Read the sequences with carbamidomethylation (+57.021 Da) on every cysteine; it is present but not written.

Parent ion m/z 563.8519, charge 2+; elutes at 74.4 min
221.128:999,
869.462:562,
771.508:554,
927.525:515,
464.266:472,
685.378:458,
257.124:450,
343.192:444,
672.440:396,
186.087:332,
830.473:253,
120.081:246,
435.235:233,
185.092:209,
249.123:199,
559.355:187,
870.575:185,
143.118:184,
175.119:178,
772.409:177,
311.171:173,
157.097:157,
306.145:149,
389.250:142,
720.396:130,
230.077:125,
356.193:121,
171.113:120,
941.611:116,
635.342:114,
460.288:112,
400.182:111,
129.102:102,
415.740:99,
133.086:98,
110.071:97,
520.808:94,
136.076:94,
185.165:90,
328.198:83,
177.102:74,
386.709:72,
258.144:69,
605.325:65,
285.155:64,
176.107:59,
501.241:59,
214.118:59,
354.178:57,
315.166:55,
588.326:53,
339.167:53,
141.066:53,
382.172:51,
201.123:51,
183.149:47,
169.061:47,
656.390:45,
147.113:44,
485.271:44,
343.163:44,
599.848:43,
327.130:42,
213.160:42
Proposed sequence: ANAVVLVATIR
Certainty: 99%
Mods: none
Chemical formula: C50H91N15O14
Monoisotopic mass: 1125.6870 Da
Error: +2.0 ppm
Share of listed intensity explained: 28%
Backbone bonds with an ion: 8 of 10
Residues whose order the peaks leave open: A1-N2, T9-I10
Ion assignments:
175.119 y1
389.250 y3
460.288 y4
559.355 y5
672.440 y6
771.508 y7
870.575 y8
941.611 y9
186.087 b2
257.124 b3
356.193 b4
169.061 b2-NH3
339.167 b4-NH3
328.198 a4
285.155 internal NAV
Probable second peptide in the scan: TFGIGGDLPPKTDLTR, charge 3, m/z 563.31; its peaks: b2 249.123, b3 306.145, y5 605.325, y7 830.473, y8 927.525

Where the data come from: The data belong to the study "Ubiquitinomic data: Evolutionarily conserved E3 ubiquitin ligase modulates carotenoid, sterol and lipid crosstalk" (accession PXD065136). The biological source of the sample is Phaffia rhodozyma. Recorded for this sample: strain: CBS 6938; genotype: wild type; material: cells; time: 12 h culture; extract: K-ε-GG ubiquitin remnant peptide enrichment. Digestion of the proteins employed trypsin. Instrument: Q Exactive HF-X, HCD.